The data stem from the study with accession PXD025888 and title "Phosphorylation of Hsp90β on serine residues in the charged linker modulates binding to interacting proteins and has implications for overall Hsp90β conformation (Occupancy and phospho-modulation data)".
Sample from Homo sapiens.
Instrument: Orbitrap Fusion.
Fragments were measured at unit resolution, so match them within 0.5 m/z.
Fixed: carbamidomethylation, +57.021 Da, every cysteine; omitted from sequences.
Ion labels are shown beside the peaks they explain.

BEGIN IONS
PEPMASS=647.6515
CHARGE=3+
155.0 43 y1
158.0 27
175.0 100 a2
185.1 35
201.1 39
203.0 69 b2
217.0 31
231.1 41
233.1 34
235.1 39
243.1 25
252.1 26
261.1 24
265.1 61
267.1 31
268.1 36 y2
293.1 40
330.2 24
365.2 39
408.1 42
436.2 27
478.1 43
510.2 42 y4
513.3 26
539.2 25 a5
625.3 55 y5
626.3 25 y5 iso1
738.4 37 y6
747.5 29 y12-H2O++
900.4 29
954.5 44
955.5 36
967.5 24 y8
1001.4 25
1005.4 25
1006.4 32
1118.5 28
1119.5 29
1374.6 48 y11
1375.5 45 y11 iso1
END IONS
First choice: MALNHPYFNDLDNQIK[Label:13C(6)15N(2)] (99%)
Chemical formula: C80[13C]6H129N21[15N]2O26S
Calculated mass: 1939.9342 Da
Precursor mass error: -0.8 ppm
Explained intensity: 39%
Species: Homo sapiens
Observed mass: 1939.933 Da
Residues whose order the peaks leave open: M1-A2, L3-H5, P6-F8, N9-D10, N13-Q14